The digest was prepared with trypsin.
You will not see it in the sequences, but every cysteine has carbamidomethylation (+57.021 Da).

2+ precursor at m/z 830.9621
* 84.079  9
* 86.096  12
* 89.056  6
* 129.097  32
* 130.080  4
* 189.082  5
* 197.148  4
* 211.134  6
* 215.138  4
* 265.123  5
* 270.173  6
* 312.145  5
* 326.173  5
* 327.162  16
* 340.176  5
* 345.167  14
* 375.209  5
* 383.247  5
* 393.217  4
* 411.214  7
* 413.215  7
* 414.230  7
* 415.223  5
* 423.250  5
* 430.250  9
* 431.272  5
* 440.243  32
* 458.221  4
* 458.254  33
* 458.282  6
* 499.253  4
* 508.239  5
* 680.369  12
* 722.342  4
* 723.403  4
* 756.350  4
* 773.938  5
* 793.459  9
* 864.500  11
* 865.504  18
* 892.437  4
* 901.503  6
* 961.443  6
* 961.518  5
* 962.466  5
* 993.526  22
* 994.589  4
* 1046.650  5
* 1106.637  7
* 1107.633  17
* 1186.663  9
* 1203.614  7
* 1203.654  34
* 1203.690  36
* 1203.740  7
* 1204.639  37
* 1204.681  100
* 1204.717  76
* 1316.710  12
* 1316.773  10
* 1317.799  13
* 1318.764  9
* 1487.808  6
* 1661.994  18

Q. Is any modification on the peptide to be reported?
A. Nope.

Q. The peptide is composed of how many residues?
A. Residue count: 15.

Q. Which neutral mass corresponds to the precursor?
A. 1659.910 Da, from (m/z − 1.00728) × 2.

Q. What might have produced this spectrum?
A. DTKLPLEALFSTLGR, 99%

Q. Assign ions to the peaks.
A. y6 at 680.37, y7 at 793.46, y8 at 864.50, y9 at 993.53, y10 at 1106.64, y11 at 1203.69, y12 at 1316.77, b4 at 458.25, b12 at 1316.71, y11-NH3 at 1186.66, b3-H2O at 327.16, b4-H2O at 440.24, immonium L/I at 86.10

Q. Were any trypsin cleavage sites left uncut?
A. After K3; 1 in total.

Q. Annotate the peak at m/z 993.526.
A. Ion: y9. m/z: 993.526. Corresponds to the last 9 residues (EALFSTLGR), charge 1+.